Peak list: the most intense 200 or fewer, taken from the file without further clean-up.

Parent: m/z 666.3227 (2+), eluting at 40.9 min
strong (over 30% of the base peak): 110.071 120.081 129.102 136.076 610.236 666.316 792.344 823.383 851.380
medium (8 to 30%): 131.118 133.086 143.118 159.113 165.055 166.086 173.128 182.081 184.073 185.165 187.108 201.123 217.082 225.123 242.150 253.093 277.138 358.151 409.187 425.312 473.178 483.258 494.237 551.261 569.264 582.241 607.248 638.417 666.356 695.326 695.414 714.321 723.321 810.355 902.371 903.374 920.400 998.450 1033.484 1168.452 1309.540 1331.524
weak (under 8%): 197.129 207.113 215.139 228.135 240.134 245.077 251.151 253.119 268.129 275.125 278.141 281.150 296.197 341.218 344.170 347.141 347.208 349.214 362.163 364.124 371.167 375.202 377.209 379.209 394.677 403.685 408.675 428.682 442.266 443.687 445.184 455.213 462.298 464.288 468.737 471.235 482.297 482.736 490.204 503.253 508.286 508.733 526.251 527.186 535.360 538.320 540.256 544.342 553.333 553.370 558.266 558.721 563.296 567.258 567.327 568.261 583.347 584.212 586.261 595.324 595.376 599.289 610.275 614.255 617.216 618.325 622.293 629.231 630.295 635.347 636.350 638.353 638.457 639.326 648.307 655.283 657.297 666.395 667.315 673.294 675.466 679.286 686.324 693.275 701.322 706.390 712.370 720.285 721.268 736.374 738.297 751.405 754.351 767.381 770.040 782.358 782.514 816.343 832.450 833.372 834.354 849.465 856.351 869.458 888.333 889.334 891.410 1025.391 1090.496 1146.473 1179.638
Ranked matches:
1. LQHDYGHLSVY [99%]
Modified residues: none; Elemental formula: C61H86N16O18; Calculated mass: 1330.6306 Da; Share of listed intensity explained: 31%; Bonds covered: 9 of 10; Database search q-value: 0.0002; From protein: Acyl-CoA 6-desaturase (FADS2, O95864); Species: Homo sapiens; Neutral mass: 1330.631 Da; Order not shown by the fragments: L1-Q2
Ions assigned: 110.071 [imm H]; 136.076 [imm Y]; 182.081 [y1]; 225.123 [b2-17]; 242.150 [b2]; 281.150 [y2]; 358.151 [int. YGH]; 379.209 [b3]; 471.235 [int. YGHL]; 473.178 [int. HDYG]; 482.736 [b8^2]; 494.237 [b4]; 526.251 [b9^2]; 618.325 [y5]; 657.297 [b5]; 686.324 [a6]; 714.321 [b6]; 823.383 [a7]; 833.372 [b7-18]; 834.354 [b7-17]; 851.380 [b7]; 1033.484 [b9-18]; 1090.496 [y9]

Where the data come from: This one is from Homo sapiens. Sample details: material: lung tumor tissue; clinical group: non-small cell lung carcinoma; extract: MHC class I immunoprecipitation (W6/32), eluted peptides. Enzyme field: none; sample not digested. Instrument of acquisition: orbitrap.